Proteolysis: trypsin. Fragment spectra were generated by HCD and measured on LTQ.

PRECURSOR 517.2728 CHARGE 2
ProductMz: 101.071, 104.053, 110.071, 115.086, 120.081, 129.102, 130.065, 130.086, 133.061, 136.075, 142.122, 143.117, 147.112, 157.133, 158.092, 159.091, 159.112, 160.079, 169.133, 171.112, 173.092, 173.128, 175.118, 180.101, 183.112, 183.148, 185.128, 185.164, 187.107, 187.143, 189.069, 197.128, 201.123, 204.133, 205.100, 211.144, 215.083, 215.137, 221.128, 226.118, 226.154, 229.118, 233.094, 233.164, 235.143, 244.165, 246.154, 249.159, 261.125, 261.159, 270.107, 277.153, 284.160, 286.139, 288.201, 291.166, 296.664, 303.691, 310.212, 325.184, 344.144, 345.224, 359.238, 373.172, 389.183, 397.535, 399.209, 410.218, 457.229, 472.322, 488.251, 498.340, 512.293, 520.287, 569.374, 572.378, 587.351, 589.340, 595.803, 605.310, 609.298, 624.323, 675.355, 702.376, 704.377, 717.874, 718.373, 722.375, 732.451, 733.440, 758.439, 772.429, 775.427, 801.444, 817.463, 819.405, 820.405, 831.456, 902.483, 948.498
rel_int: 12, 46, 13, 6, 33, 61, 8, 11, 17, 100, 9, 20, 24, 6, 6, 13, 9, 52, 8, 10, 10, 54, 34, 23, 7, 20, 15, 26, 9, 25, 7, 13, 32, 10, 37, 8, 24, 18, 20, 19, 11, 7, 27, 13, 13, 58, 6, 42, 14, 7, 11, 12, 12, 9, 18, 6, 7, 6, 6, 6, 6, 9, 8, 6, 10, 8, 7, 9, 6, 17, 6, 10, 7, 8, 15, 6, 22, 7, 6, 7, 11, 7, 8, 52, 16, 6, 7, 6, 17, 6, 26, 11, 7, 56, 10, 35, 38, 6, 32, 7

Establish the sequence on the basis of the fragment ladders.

For the precursor at m/z 517.2728 in charge state 2+, the neutral mass is 1032.531 Da.

The y-ion series, read from the C-terminus, with a start of 19.018 (water plus a proton):
y1 175.118: +156.100 = R
y2 246.154: +71.036 = A
y3 359.238: +113.084 = L/I
y4 472.322: +113.084 = L/I
y5 587.351: +115.029 = D
y6 702.376: +115.025 = D
y7 801.444: +99.068 = V
y8 902.483: +101.039 = T
What is left from the last y ion to MH+: 131.06 = M

This spectrum was matched to MTVDDLIAR, which has a computed mass of 1032.527 Da. Caveat: nothing in these steps tells L from I.

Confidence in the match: 99%
Fragment matches: Imm-M = 104.053; y1-17 = 158.092; y1 = 175.118; a2 = 205.100; b2-18 = 215.083; b2 = 233.094; y2 = 246.154; int. DDL = 344.144; y3 = 359.238; int. DDLI = 457.229; y4 = 472.322; y5 = 587.351; y6 = 702.376; y7 = 801.444; y8 = 902.483